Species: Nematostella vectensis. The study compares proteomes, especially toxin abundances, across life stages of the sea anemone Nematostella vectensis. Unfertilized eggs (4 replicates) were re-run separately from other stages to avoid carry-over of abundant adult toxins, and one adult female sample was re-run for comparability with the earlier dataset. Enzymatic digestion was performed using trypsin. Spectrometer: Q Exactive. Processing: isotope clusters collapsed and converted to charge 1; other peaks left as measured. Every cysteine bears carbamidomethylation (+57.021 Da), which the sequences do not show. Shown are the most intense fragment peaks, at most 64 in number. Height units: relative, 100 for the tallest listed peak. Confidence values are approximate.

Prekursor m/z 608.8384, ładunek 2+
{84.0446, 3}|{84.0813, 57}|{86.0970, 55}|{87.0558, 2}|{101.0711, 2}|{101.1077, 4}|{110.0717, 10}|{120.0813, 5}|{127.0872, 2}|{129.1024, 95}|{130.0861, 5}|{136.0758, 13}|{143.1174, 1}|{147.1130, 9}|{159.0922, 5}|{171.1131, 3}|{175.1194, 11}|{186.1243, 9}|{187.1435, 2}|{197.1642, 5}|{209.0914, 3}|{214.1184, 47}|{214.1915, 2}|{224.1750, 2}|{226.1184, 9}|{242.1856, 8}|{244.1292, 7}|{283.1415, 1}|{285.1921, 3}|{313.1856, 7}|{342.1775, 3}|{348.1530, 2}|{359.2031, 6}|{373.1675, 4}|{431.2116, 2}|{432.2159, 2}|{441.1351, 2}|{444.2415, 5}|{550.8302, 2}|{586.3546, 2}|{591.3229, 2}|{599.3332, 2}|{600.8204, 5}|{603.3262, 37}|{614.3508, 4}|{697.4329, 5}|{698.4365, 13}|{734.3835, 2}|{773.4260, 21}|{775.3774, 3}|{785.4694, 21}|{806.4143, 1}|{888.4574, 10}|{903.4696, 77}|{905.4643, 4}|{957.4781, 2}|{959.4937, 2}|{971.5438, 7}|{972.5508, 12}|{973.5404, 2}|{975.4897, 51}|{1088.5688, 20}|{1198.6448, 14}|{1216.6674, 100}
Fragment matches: 84.0813 -> imm(K-NH3) | 86.0970 -> imm(L/I) | 101.1077 -> a1 | 120.0813 -> imm(F) | 175.1194 -> y1 | 214.1915 -> a2 | 224.1750 -> b2-H2O | 242.1856 -> b2 | 342.1775 -> y3-NH3 | 359.2031 -> y3 | 444.2415 -> b4 | 586.3546 -> a6 | 603.3262 -> y5 | 614.3508 -> b6 | 773.4260 -> y7 | 888.4574 -> y8 | 957.4781 -> y9-H2O | 975.4897 -> y9 | 1088.5688 -> y10 | 1216.6674 -> parent
Proposed peptide: KLSDGLPFPSR (secure, 99%)
PTMs: none | Theoretical neutral mass: 1215.6612 Da | Error: +0.9 ppm | Precursor neutral mass: 1215.662 Da | Residues the ladder does not order: G5-L6, P7-F8, P9-S10